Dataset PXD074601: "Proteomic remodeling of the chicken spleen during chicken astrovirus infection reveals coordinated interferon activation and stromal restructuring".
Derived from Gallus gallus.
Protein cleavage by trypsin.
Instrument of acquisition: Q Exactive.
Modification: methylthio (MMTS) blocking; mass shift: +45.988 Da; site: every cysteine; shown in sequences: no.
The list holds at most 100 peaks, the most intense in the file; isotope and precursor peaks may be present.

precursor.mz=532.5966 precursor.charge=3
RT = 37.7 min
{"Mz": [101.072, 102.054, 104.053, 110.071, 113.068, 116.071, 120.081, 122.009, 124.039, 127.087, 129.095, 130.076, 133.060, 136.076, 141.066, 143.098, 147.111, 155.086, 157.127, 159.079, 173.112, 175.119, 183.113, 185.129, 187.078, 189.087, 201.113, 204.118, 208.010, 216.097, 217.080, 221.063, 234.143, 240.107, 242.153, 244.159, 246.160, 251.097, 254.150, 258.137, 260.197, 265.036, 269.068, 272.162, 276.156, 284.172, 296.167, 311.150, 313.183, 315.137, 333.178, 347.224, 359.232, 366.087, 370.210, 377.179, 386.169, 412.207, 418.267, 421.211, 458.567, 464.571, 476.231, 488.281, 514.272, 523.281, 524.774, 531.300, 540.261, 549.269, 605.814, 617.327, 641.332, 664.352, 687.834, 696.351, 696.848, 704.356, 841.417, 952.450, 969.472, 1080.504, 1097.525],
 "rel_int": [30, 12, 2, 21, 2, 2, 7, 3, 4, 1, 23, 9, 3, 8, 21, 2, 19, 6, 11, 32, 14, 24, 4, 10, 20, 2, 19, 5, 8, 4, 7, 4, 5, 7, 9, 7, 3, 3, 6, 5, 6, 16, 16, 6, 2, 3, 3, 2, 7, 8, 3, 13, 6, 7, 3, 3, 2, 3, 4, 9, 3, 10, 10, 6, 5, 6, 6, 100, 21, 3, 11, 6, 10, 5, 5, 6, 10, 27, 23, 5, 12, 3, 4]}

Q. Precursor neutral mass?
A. Subtract 1.00728 from the m/z and multiply the result by 3: 1594.768 Da.

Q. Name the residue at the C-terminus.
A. R = arginine.

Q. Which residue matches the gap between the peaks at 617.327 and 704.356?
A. The separation is 87.029, consistent with serine (S) at residue mass 87.032.

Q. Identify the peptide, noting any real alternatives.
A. GEQALQQHSEELAR - confident

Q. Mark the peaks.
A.
* 101.07 = imm(Q)
* 102.05 = imm(E)
* 110.07 = imm(H)
* 159.08 = a_2
* 175.12 = y_1
* 246.16 = y_2
* 370.21 = int(LQQ)
* 386.17 = b_4
* 412.21 = y_7-H2O++
* 421.21 = y_7++
* 476.23 = y_8-H2O++
* 488.28 = y_4
* 540.26 = y_9-H2O++
* 549.27 = y_9++
* 605.81 = y_10++
* 617.33 = y_5
* 641.33 = y_11++
* 696.35 = y_12-H2O++
* 696.85 = y_12-NH3++
* 704.36 = y_6
* 841.42 = y_7
* 952.45 = y_8-NH3
* 969.47 = y_8
* 1080.50 = y_9-NH3
* 1097.53 = y_9

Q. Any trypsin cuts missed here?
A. No missed cleavages.

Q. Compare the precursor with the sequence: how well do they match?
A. Compared with the calculated m/z (532.5973), the error amounts to -1.2 ppm.